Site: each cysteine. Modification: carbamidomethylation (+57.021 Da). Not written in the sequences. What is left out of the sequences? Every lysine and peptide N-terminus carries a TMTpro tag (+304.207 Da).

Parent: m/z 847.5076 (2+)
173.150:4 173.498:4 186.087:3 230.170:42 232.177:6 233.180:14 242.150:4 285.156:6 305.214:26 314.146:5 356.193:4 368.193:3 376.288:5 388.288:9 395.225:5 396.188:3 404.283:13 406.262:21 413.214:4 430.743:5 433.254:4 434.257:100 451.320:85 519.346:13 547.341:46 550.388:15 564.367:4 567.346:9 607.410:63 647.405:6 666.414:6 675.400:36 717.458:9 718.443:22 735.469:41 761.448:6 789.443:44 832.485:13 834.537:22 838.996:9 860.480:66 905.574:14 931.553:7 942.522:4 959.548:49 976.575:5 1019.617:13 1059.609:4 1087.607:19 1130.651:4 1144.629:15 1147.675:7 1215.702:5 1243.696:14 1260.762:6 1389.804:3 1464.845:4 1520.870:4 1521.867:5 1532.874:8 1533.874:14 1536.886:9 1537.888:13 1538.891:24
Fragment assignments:
y1: 451.320
y2: 550.388
y3: 607.410
y4: 735.469
y5: 834.537
y6: 905.574
y7: 1019.617
y8: 1147.675
y9: 1260.762
b1: 434.257
b2: 547.341
b3: 675.400
b4: 789.443
b5: 860.480
b6: 959.548
b7: 1087.607
b8: 1144.629
b9: 1243.696
y4-H2O: 717.458
y4-NH3: 718.443
y8-NH3: 1130.651
b6-NH3: 942.522
a1: 406.262
a2: 519.346
a3: 647.405
a4: 761.448
a5: 832.485
a6: 931.553
a7: 1059.609
a9: 1215.702
prec-NH3(2+): 838.996
NA internal: 186.087
IQ internal: 242.150
NAV internal: 285.156
QNA internal: 314.146
IQN internal: 356.193
QNAV internal: 413.214
whole tag: 305.214
Matches:
- EIQNAVQGVK, probability 99%
Monoisotopic mass: 1693.0020 Da
Matched intensity: 79%
Bond coverage: 9 of 9
Source protein: Clusterin (Clu, P05371)
Protein positions: 44-53
Protein's organism: Rattus norvegicus
Precursor neutral mass: 1693.001 Da

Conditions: Biological source: Rattus norvegicus. Sample conditions: material: whole brain. The digesting enzyme was trypsin. Fragmentation by HCD; spectra measured on Orbitrap Fusion.